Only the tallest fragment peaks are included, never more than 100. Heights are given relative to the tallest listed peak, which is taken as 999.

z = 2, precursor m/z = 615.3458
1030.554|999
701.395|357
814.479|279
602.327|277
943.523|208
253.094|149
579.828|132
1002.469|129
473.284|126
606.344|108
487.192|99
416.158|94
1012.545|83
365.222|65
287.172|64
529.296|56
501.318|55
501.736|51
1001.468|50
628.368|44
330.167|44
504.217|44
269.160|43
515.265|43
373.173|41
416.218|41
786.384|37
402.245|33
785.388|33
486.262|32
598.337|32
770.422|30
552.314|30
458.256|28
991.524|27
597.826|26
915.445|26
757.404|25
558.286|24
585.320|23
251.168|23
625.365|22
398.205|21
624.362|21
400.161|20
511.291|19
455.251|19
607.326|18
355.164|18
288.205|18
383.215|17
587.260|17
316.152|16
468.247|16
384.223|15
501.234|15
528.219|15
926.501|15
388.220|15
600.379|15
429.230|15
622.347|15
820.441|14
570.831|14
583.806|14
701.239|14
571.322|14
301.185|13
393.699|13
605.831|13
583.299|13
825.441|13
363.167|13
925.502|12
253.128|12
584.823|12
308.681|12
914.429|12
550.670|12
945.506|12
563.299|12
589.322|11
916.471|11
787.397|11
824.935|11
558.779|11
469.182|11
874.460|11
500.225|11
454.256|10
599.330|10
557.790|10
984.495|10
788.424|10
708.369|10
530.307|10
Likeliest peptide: AKSELVEANLR (confidence 0.99)
Monoisotopic mass: 1228.6776 Da
Precursor error: -0.4 ppm
Cleavages seen: 9 of 10
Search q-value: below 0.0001
Ions assigned: {"b3-18": 269.160, "b3": 287.172, "y2": 288.205, "int SEL": 330.167, "a4": 388.220, "b4-18": 398.205, "y3": 402.245, "b4": 416.218, "y4": 473.284, "b5-18": 511.291, "b5": 529.296, "y10^2": 579.828, "y5": 602.327, "p-18^2": 606.344, "b6": 628.368, "y6": 701.395, "b7": 757.404, "y7": 814.479, "y8-17": 926.501, "y8": 943.523, "y9-18": 1012.545, "y9": 1030.554}

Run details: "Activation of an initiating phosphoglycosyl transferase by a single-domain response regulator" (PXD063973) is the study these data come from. Species of origin: Myxococcus xanthus DK 1622. Experimental condition: strain: DK1622 background; material: cells. Protein digestion was performed with trypsin. Acquisition details: instrument Orbitrap Exploris 480, fragmentation HCD.